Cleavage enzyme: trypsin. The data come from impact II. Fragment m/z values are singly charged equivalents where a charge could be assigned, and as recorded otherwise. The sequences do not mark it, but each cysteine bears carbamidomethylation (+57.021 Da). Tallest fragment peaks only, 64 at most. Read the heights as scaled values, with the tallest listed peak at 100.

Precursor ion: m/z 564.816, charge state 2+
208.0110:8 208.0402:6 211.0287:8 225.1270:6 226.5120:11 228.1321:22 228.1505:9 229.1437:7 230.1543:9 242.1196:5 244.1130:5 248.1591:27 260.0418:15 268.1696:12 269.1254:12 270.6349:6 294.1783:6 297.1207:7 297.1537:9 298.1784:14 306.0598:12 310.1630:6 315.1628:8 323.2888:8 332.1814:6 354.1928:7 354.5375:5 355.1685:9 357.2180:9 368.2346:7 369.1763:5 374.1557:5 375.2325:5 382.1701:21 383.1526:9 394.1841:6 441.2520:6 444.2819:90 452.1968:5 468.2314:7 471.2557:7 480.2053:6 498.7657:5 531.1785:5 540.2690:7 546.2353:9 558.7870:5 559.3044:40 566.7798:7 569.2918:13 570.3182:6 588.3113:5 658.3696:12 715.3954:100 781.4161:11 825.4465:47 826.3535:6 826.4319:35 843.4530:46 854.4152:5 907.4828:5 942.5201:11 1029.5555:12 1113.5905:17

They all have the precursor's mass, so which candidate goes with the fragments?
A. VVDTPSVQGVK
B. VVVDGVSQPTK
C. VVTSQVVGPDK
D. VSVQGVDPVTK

Answer: D, VSVQGVDPVTK. Number of matched b and y ions: 2 for A, 2 for B, 1 for C and 10 for D.

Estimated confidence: near certain
Fragment matches:
ion	m/z
int(VQ)	228.13
y2	248.16
b3-H2O	268.17
int(SVQ-H2O)	297.15
int(SVQ)	315.16
int(GVDP)	369.18
y4	444.28
b5	471.26
y5	559.30
b6	570.32
y6	658.37
y7	715.40
y8-H2O	825.45
y8-NH3	826.43
y8	843.45
y9	942.52
y10	1029.56